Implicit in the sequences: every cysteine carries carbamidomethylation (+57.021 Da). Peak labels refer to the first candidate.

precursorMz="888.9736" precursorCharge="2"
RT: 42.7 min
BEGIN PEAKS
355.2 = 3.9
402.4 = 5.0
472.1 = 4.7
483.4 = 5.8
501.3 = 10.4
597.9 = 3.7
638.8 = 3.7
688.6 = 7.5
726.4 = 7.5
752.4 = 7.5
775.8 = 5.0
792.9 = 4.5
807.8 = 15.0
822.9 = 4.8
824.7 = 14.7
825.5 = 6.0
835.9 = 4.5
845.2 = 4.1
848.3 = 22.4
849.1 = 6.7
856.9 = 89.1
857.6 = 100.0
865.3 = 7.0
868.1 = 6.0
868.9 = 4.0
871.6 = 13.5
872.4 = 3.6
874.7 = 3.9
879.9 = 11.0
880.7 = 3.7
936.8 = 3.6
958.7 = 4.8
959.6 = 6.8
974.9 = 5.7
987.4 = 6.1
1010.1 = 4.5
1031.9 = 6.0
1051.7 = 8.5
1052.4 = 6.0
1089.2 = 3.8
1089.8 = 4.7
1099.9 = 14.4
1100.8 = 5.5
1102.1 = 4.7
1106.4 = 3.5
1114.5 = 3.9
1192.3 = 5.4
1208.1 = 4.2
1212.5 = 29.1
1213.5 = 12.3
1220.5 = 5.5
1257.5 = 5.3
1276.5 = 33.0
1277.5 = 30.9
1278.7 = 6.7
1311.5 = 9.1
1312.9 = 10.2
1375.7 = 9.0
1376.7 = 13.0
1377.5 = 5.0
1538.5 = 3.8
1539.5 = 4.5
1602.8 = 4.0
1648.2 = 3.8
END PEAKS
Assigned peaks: y6 at 752.4, y7 at 865.3, y8 at 1051.7, y10 at 1276.5, y10++ at 638.8, y11 at 1375.7, y11++ at 688.6, y14++ at 824.7, b4 at 402.4, b5 at 501.3, b7 at 726.4, b14 at 1602.8, y7-NH3 at 848.3, b5-H2O at 483.4, parent-H2O++ at 879.9, y7-NH3 isotope at 849.1, y10 isotope at 1277.5
Match: KGTDVPKWISIM(ox)TER
Estimated confidence: 99%
Intensity explained: 29%
Backbone bonds with an ion: 7 of 14
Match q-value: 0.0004
Precursor neutral mass: 1775.933 Da
Stretches of unproven order: G2-D4, P6-K7, S10-E14

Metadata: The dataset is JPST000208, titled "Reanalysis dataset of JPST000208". The analysed material came from Homo sapiens. The sample: material: cultured cells; health: colorectal cancer; mixed cell lines: SW480 (non-metastatic) and SW620 (metastatic). The proteins were cleaved with trypsin. The instrument in this experiment was LTQ Orbitrap Velos. Expect fragment mass errors of up to 0.5 m/z.